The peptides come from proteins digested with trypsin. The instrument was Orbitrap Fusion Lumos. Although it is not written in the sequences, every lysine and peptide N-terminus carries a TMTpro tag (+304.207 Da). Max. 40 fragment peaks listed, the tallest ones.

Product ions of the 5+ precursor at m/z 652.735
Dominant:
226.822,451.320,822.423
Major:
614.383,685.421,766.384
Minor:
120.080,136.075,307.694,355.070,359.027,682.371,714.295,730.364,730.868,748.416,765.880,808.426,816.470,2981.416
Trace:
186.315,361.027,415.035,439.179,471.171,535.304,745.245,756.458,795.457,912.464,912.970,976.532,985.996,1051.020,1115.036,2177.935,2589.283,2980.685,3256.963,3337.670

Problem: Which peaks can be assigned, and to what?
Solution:
mz,ion
451.320,y(1)
614.383,y(2)
307.694,y(2)++
685.421,y(3)
756.458,y(4)
535.304,b(2)
682.371,b(3)
795.457,b(4)
730.364,b(9)++
765.880,b(10)++
822.423,b(11)++
985.996,b(14)++
1115.036,b(16)++
912.464,b(13)-H2O++
912.970,b(13)-NH3++
714.295,int(PTEEEQ)
120.080,immonium F
136.075,immonium Y
730.868,b(9)++ isotope
766.384,b(10)++ isotope

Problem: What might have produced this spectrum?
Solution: TEFLFMDRDALPTEEEQFAAYK
Confidence: confident